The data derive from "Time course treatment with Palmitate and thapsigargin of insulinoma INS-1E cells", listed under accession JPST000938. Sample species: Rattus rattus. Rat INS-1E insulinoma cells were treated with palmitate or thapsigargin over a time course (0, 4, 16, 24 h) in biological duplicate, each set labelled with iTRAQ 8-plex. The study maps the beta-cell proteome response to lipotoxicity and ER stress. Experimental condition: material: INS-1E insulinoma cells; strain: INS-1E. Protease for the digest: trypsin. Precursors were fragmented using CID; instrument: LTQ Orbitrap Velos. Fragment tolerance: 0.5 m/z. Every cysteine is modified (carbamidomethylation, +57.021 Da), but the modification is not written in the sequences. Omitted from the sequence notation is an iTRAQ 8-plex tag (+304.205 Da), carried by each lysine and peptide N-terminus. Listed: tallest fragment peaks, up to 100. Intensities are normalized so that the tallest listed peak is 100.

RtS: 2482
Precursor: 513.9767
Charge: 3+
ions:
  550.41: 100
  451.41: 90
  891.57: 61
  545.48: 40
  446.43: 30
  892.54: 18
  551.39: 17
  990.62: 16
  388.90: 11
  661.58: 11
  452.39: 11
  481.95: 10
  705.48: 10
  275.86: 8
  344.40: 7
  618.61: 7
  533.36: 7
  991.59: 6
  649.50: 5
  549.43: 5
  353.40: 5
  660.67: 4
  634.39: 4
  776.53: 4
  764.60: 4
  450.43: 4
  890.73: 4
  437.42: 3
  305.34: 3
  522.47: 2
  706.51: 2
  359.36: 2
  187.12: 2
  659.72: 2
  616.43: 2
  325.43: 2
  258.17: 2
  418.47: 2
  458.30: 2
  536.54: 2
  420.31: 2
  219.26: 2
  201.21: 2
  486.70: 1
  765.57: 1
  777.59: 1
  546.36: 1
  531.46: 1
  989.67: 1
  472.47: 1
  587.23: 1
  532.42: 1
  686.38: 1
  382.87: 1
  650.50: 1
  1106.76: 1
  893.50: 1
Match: DLTAADVVK (very strong, 99%)
Mods: only the fixed ones | Molecular formula: C54[13C]14H118N16[15N]2O21 | Calculated monoisotopic mass: 1538.9129 Da | Precursor mass error: -3.0 ppm | Explained intensity: 85% | Protein: RalA-binding protein 1 (Ralbp1, A0A9K3Y7X7) | Observed mass: 1538.908 Da | Order not fixed by the main ion series: none
Assigned peaks:
275.86: y2++
344.40: b4-H2O++
353.40: b4++
388.90: b5++
420.31: b1
437.42: b6-H2O++
446.43: b6++
451.41: y1
452.39: y1 isotope
533.36: b2
545.48: b8++
550.41: y2
551.39: y2 isotope
616.43: b3-H2O
634.39: b3
649.50: y3
650.50: y3 isotope
705.48: b4
706.51: b4 isotope
764.60: y4
765.57: y4 isotope
776.53: b5
777.59: b5 isotope
891.57: b6
892.54: b6 isotope
990.62: b7
991.59: b7 isotope